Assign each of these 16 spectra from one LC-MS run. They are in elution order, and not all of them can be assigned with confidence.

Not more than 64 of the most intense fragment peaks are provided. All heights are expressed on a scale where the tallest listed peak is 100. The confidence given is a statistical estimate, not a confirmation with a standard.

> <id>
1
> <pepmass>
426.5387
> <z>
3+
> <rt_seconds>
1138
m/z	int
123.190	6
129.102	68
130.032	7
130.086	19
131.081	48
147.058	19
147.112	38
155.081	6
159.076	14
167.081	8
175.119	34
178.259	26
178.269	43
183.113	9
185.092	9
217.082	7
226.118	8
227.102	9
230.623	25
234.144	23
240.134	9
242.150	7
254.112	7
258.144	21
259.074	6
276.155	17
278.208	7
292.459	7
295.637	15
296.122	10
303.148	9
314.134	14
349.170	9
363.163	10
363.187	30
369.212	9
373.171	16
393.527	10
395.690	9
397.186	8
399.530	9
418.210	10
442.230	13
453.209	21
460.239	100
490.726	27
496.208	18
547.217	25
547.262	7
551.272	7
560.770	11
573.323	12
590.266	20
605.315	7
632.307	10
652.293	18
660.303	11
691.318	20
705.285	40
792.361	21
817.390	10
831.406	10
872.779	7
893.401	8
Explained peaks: 147.112: y1 | 276.155: y2 | 363.187: y3 | 460.239: y4 | 230.623: y4²⁺ | 573.323: y5 | 831.406: y7 | 159.076: b2 | 295.637: b5²⁺ | 705.285: b6 | 129.102: y1-H2O | 130.086: y1-NH3 | 258.144: y2-H2O | 442.230: y4-H2O | 131.081: a2 | 296.122: PSE-H2O internal | 314.134: PSE internal | 547.217: C[Carbamidomethyl]KE[Methyl]D internal
Top hit: SAC[Carbamidomethyl]KE[Methyl]DIPSEK
Est. probability: 0.50
Runners-up: SAC[Carbamidomethyl]KED[Methyl]IPSEK (confidence 0.25); SAC[Carbamidomethyl]K[Methyl]EDIPSEK (confidence 0.10)
Same sequence; the site is what is uncertain.

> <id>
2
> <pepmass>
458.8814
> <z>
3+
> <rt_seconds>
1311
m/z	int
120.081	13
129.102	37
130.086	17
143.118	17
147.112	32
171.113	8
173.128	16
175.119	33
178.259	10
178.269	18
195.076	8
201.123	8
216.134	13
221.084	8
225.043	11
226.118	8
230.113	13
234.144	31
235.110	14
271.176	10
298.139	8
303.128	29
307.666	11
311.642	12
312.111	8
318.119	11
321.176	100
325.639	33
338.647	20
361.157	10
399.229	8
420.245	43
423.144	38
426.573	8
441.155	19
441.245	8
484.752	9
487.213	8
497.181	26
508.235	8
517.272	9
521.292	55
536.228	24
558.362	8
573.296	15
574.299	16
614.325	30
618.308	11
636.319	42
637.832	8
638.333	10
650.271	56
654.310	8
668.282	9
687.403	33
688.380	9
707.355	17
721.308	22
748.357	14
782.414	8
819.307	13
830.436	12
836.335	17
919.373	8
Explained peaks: 147.112: y1 | 234.144: y2 | 321.176: y3 | 420.245: y4 | 521.292: y5 | 636.319: y6 | 707.355: y7 | 441.155: b3 | 221.084: b3²⁺ | 668.282: b5 | 129.102: y1-H2O | 130.086: y1-NH3 | 216.134: y2-H2O | 618.308: y6-H2O | 423.144: b3-H2O | 536.228: b4-H2O | 650.271: b5-H2O | 325.639: b5-H2O²⁺ | 721.308: b6-H2O | 361.157: b6-H2O²⁺ | 836.335: b7-H2O | 173.128: TV-CO internal | 201.123: TV internal
Top hit: E[Methyl]C[Carbamidomethyl]HLNADTVSSK
Est. probability: 0.90
Runners-up: none close
Chemical formula: C55H91N17O22S
Cleavages seen: 8 of 11

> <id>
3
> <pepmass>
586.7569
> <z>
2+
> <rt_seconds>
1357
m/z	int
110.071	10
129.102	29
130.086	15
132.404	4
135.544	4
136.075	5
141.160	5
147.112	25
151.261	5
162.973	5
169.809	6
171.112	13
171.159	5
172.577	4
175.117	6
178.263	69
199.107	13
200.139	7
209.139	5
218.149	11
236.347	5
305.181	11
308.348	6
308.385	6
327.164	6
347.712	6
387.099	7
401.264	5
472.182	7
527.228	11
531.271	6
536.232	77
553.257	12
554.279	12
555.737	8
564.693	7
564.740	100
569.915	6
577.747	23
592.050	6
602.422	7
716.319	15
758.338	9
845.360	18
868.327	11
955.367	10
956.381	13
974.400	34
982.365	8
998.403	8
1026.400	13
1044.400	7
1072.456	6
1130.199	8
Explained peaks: 147.112: y1 | 218.149: y2 | 305.181: y3 | 553.257: y5 | 716.319: y6 | 845.360: y7 | 974.400: y8 | 536.232: y9²⁺ | 199.107: b2 | 868.327: b7 | 955.367: b8 | 1026.400: b9 | 129.102: y1-H2O | 130.086: y1-NH3 | 200.139: y2-H2O | 527.228: y9-H2O²⁺ | 171.112: a2 | 998.403: a9 | 577.747: precursor-H2O²⁺ | 136.075: immonium Y
Top hit: TPEEYPESAK with a sodium ion in place of a proton (+21.982 Da) (unlocalised)
Est. probability: 0.90
Runners-up: none close

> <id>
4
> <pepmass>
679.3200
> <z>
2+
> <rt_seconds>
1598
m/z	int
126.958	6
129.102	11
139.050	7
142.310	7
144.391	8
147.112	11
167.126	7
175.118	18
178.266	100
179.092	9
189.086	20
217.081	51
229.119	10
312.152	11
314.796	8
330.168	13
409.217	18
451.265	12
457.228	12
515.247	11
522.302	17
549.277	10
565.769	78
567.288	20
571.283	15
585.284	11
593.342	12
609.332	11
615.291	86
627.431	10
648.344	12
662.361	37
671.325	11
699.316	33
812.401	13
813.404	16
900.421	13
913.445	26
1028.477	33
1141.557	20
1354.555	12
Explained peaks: 175.118: y1 | 699.316: y5 | 812.401: y6 | 913.445: y7 | 457.228: y7²⁺ | 1028.477: y8 | 1141.557: y9 | 571.283: y9²⁺ | 217.081: b2 | 330.168: b3 | 312.152: b3-H2O | 189.086: a2
Top hit: SELDTIDSQH[Carbamidomethyl]R
Est. probability: 0.65
Runners-up: SELDTID[Carbamidomethyl]SQHR (confidence 0.05); something else (confidence 0.30)
Same sequence; the site is what is uncertain.

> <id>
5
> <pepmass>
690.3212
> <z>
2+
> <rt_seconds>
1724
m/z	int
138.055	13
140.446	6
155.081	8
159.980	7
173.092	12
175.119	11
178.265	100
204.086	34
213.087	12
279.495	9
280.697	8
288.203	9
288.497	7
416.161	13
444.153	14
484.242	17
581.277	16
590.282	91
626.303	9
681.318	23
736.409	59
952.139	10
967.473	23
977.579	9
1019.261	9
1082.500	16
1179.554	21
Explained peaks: 175.119: y1 | 288.203: y2 | 736.409: y6 | 967.473: y8 | 484.242: y8²⁺ | 1082.500: y9 | 1179.554: y10 | 590.282: y10²⁺ | 581.277: y10-H2O²⁺ | 173.092: a2 | 681.318: precursor-H2O²⁺ | 213.087: PD internal | 444.153: PDGC[Propionamide] internal
Top hit: EAPDGC[Propionamide]PDHVLR
Est. probability: 0.75
Runners-up: something else (confidence 0.25)

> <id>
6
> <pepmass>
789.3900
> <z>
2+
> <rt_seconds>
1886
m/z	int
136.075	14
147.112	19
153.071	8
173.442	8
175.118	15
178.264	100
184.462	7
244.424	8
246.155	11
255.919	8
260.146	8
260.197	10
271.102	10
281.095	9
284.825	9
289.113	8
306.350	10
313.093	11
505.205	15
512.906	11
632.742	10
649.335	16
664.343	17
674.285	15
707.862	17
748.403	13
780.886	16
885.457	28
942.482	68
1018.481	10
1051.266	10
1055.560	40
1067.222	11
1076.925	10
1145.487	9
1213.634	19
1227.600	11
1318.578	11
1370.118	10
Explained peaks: 147.112: y1 | 260.197: y2 | 649.335: y5 | 748.403: y6 | 885.457: y7 | 942.482: y8 | 1055.560: y9 | 1213.634: y11 | 664.343: y12²⁺ | 707.862: y13²⁺ | 1318.578: b12 | 505.205: b5-H2O | 780.886: precursor-NH3²⁺ | 271.102: SNS-H2O internal | 289.113: SNS internal | 136.075: immonium Y
Top hit: YSNSALGHVNC[Propionamide]TIK
Est. probability: 0.70
Runners-up: something else (confidence 0.30)

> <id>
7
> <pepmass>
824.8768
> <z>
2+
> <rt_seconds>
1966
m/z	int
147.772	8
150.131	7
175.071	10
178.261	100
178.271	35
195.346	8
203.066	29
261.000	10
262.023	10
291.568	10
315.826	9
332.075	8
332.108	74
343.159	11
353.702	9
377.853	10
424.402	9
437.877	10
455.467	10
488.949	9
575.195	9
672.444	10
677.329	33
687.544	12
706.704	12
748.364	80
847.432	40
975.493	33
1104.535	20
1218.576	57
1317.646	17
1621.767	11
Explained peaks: 677.329: y5 | 748.364: y6 | 847.432: y7 | 975.493: y8 | 1104.535: y9 | 1218.576: y10 | 1317.646: y11 | 203.066: b2 | 332.108: b3 | 175.071: a2 | 343.159: EVN internal
Top hit: SDEVNEQVAC[Carbamidomethyl]QE[Methyl]VK
Est. probability: 0.85
Runners-up: something else (confidence 0.15)
Chemical formula: C66H109N19O28S
Cleavages seen: 8 of 13

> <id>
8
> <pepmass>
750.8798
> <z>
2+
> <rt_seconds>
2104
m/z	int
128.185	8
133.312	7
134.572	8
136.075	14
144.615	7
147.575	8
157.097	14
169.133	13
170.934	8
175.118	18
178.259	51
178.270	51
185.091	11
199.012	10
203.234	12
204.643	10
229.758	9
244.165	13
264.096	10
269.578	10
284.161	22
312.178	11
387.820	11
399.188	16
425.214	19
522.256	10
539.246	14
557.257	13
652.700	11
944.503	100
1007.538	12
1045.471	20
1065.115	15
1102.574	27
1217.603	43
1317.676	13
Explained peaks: 244.165: y2 | 944.503: y9 | 1102.574: y11 | 1217.603: y12 | 185.091: b2 | 284.161: b3 | 399.188: b4 | 557.257: b6 | 539.246: b6-H2O | 157.097: a2
Top hit: SPVN[Deamidated]GTPSSQLSTPK
Est. probability: 0.90
Runners-up: none close
Chemical formula: C63H105N17O25
Cleavages seen: 5 of 14

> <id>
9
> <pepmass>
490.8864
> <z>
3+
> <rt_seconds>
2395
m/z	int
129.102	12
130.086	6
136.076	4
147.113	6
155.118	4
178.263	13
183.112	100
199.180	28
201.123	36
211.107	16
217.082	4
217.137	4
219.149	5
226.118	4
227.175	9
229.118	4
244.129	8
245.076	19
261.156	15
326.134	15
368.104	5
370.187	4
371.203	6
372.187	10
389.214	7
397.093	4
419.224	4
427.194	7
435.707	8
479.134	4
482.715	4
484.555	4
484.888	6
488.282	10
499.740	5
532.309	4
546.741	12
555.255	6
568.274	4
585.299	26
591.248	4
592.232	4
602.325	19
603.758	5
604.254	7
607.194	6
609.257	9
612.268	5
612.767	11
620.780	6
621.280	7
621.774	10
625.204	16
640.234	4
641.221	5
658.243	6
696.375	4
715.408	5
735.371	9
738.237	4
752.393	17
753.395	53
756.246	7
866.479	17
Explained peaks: 147.113: y1 | 261.156: y2 | 389.214: y3 | 488.282: y4 | 602.325: y5 | 715.408: y6 | 621.774: y10²⁺ | 229.118: b2 | 625.204: b5 | 756.246: b6 | 129.102: y1-H2O | 130.086: y1-NH3 | 244.129: y2-NH3 | 371.203: y3-H2O | 372.187: y3-NH3 | 585.299: y5-NH3 | 555.255: y9-H2O²⁺ | 612.767: y10-H2O²⁺ | 211.107: b2-H2O | 326.134: b3-H2O | 479.134: b4-H2O | 607.194: b5-H2O | 738.237: b6-H2O | 201.123: a2 | 484.888: precursor-H2O³⁺ | 368.104: VDE[Cation:Al] internal | 397.093: DE[Cation:Al]Q internal
Top hit: EVDEQMLNVQNK, carrying an aluminium ion in place of three protons (+23.958 Da) at an undetermined site
Est. probability: 0.90
Runners-up: none close

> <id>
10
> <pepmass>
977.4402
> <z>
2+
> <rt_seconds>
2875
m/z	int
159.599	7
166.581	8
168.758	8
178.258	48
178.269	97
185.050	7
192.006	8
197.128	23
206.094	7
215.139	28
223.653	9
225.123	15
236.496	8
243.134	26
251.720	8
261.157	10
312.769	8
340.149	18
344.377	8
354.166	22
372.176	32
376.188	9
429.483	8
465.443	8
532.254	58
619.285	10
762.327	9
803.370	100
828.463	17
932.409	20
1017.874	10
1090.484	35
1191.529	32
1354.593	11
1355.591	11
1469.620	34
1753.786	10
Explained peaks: 261.157: y2 | 532.254: y4 | 619.285: y5 | 803.370: y7 | 932.409: y8 | 1090.484: y10 | 1191.529: y11 | 1354.593: y12 | 1469.620: y13 | 243.134: b2 | 372.176: b3 | 225.123: b2-H2O | 354.166: b3-H2O | 215.139: a2 | 1355.591: y12 13C
Top hit: EIEIDYTGTEPSSPC[Propionamide]NK
Est. probability: 0.75
Runners-up: something else (confidence 0.25)

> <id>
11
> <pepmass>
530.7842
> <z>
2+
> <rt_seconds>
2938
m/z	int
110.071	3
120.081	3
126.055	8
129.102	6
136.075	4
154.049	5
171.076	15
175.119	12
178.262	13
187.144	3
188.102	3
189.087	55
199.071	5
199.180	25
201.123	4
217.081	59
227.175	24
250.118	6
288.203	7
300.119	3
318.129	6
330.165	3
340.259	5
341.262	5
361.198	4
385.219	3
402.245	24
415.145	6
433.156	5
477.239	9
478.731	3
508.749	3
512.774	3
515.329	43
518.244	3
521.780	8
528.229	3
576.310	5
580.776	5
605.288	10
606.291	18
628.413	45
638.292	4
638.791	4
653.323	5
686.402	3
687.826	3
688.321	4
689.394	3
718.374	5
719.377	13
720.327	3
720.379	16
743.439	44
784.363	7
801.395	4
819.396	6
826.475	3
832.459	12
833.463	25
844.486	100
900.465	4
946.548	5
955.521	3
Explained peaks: 175.119: y1 | 288.203: y2 | 402.245: y3 | 515.329: y4 | 628.413: y5 | 743.439: y6 | 844.486: y7 | 217.081: b2 | 318.129: b3 | 433.156: b4 | 385.219: y3-NH3 | 826.475: y7-H2O | 955.521: y8-H2O | 199.071: b2-H2O | 300.119: b3-H2O | 415.145: b4-H2O | 528.229: b5-H2O | 189.087: a2 | 521.780: precursor-H2O²⁺ | 199.180: LL-CO internal | 227.175: LL internal | 330.165: TDL internal
Top hit: SETDLLNIR
Est. probability: 0.75
Runners-up: something else (confidence 0.25)

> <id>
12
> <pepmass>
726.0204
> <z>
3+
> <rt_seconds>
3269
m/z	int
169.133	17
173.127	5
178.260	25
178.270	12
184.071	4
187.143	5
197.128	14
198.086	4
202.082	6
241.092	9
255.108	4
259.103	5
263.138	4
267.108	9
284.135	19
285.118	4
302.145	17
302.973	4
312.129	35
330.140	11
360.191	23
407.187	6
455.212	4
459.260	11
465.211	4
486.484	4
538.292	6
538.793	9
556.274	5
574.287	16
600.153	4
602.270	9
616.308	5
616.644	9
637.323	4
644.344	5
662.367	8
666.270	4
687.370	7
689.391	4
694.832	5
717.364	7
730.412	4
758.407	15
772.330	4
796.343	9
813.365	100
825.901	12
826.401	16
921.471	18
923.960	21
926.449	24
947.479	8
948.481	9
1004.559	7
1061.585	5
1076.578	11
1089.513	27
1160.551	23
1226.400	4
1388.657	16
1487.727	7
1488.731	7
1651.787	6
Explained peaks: 465.211: y4 | 602.270: y5 | 813.365: y7 | 407.187: y7²⁺ | 926.449: y8 | 1089.513: y9 | 1160.551: y10 | 637.323: y11²⁺ | 1388.657: y12 | 694.832: y12²⁺ | 1487.727: y13 | 825.901: y14²⁺ | 923.960: y16²⁺ | 202.082: b3 | 259.103: b4 | 330.140: b5 | 796.343: y7-NH3 | 455.212: y8-NH3²⁺ | 184.071: b3-H2O | 241.092: b4-H2O | 312.129: b5-H2O | 302.145: a5 | 169.133: PV-CO internal | 197.128: PV internal | 263.138: VY internal | 360.191: PVY internal | 459.260: PVYV internal | 574.287: PVYVD internal | 687.370: PVYVDL internal | 826.401: y14²⁺ 13C | 1488.731: y13 13C
Top hit: GGSGAPVYVDLAYIPNHC[Propionamide]SGK
Est. probability: 0.70
Runners-up: something else (confidence 0.30)

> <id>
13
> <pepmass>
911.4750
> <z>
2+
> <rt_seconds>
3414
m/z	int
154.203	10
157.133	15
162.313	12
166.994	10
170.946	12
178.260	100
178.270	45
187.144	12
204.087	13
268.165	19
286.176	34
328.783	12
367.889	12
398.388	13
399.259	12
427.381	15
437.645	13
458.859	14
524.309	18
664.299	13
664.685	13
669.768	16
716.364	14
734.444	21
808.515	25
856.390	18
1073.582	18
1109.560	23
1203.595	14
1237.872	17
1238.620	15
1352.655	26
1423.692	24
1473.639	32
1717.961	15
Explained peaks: 524.309: y4 | 734.444: y6 | 1109.560: y9 | 1238.620: y10 | 1352.655: y11 | 1423.692: y12 | 286.176: b3 | 399.259: b4 | 268.165: b3-H2O | 157.133: a2
Top hit: AITIANQ[Deamidated]TNC[Carbamidomethyl]PLYITK
Est. probability: 0.55
Runners-up: AITIAN[Deamidated]QTNC[Carbamidomethyl]PLYITK (confidence 0.30); AITIANQTN[Deamidated]C[Carbamidomethyl]PLYITK (confidence 0.05)
Same sequence; the site is what is uncertain.

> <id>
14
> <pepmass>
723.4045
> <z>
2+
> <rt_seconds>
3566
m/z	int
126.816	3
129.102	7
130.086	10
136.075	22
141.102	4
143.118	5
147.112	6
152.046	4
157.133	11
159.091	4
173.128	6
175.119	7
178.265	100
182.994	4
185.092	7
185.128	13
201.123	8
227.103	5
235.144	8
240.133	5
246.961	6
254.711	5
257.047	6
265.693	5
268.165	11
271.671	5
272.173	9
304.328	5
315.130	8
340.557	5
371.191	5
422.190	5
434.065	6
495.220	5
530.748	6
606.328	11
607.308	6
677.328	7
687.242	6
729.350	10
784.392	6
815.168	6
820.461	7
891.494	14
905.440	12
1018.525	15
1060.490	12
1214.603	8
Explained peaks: 147.112: y1 | 606.328: y5 | 820.461: y7 | 891.494: y8 | 185.128: b2 | 129.102: y1-H2O | 130.086: y1-NH3 | 157.133: a2
Top hit: LAEQIATLC[Propionamide]ATLK
Est. probability: 0.35
Runners-up: something else (confidence 0.65)

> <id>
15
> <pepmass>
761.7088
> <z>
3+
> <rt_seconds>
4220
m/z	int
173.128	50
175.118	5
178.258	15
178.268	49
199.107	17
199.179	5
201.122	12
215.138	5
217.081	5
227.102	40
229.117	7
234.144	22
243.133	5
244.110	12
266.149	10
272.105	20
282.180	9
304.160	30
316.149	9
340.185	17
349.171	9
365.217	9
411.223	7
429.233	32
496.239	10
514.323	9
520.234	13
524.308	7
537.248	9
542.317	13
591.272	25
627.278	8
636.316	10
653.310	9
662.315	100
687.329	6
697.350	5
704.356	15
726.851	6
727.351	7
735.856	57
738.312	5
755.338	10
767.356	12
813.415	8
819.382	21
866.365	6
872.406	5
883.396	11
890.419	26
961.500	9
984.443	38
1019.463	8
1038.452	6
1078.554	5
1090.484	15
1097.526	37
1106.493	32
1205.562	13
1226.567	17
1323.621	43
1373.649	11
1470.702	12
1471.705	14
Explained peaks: 175.118: y1 | 304.160: y2 | 520.234: y4 | 591.272: y5 | 704.356: y6 | 819.382: y7 | 890.419: y8 | 1019.463: y9 | 1106.493: y10 | 1205.562: y11 | 1373.649: y13 | 687.329: y13²⁺ | 1470.702: y14 | 735.856: y14²⁺ | 201.122: b2 | 429.233: b4 | 542.317: b5 | 813.415: b7 | 1078.554: b10 | 872.406: y8-H2O | 726.851: y14-H2O²⁺ | 282.180: b3-H2O | 411.223: b4-H2O | 524.308: b5-H2O | 173.128: a2 | 514.323: a5 | 215.138: EI-CO internal | 217.081: SE internal | 229.117: VE internal | 243.133: EI internal | 244.110: PC[Propionamide]-CO internal | 266.149: PPA internal | 272.105: PC[Propionamide] internal | 316.149: SVE internal | 340.185: EIP internal | 365.217: PPAV internal | 537.248: PC[Propionamide]PPA internal | 636.316: PC[Propionamide]PPAV internal | 727.351: y14-H2O²⁺ 13C | 1471.705: y14 13C
Top hit: LSVEIPC[Propionamide]PPAVSEADLATDER
Est. probability: 0.75
Runners-up: something else (confidence 0.25)

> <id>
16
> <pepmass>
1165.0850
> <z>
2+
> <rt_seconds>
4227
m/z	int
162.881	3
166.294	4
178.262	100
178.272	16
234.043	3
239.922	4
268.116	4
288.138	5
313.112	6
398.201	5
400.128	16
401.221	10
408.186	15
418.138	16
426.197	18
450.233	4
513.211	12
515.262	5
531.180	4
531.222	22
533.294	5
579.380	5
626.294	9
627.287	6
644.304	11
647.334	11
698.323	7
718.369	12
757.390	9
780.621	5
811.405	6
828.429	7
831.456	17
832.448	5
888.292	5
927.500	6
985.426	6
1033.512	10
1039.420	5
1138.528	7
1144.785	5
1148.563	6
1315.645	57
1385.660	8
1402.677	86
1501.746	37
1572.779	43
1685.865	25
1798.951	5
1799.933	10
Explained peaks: 533.294: y5 | 647.334: y6 | 718.369: y7 | 831.456: y8 | 1033.512: y10 | 1315.645: y13 | 1402.677: y14 | 1501.746: y15 | 1572.779: y16 | 1685.865: y17 | 1798.951: y18 | 418.138: b3 | 531.222: b4 | 644.304: b5 | 757.390: b6 | 828.429: b7 | 927.500: b8 | 1385.660: y14-NH3 | 400.128: b3-H2O | 513.211: b4-H2O | 626.294: b5-H2O | 811.405: b7-NH3
Top hit: E[Methyl]NC[Carbamidomethyl]LILAVSPANSDLANSDALK
Est. probability: 0.90
Runners-up: none close
Chemical formula: C98H165N27O36S
Cleavages seen: 12 of 21

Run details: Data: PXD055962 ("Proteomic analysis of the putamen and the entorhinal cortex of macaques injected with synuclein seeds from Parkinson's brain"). The sample: organism: Papio (baboon). Cleaved with trypsin. Instrument used: Orbitrap Fusion Lumos. Fragmentation used: HCD.